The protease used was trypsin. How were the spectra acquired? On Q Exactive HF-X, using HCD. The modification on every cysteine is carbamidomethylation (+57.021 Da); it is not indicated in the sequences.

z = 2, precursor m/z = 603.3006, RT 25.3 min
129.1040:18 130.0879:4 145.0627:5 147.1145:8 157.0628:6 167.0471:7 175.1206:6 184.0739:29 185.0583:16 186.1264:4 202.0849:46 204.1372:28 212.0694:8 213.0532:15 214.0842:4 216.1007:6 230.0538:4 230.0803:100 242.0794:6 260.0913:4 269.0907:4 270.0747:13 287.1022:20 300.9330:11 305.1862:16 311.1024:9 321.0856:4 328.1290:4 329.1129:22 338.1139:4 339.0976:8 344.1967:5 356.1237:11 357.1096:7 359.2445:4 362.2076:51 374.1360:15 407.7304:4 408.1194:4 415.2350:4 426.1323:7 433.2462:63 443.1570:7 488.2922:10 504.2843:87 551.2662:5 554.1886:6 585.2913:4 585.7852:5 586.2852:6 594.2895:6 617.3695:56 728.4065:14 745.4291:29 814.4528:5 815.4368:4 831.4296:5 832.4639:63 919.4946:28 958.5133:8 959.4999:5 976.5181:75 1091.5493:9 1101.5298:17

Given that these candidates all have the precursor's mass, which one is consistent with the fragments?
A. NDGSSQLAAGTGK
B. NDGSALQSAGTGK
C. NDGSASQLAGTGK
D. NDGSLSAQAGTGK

A, NDGSSQLAAGTGK.

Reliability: 99%
Ion assignments: y1 147.11, y2 204.14, y3 305.19, y4 362.21, y5 433.25, y6 504.28, y7 617.37, y8 745.43, y9 832.46, y10 919.49, y11 976.52, y12 1091.55, b2 230.08, b3 287.10, b4 374.14, y1-H2O 129.10, y1-NH3 130.09, y2-H2O 186.13, y4-H2O 344.20, y5-H2O 415.24, y8-NH3 728.41, y9-H2O 814.45, y9-NH3 815.44, y9-H2O++ 407.73, y11-H2O 958.51, y11-NH3 959.50, b2-H2O 212.07, b2-NH3 213.05, b3-H2O 269.09, b3-NH3 270.07, b4-H2O 356.12, b4-NH3 357.11, b5-H2O 443.16, a2 202.08, precursor-H2O++ 594.29, internal-GS 145.06, internal-SQ 216.10, internal-DGS-H2O 242.08, internal-DGS 260.09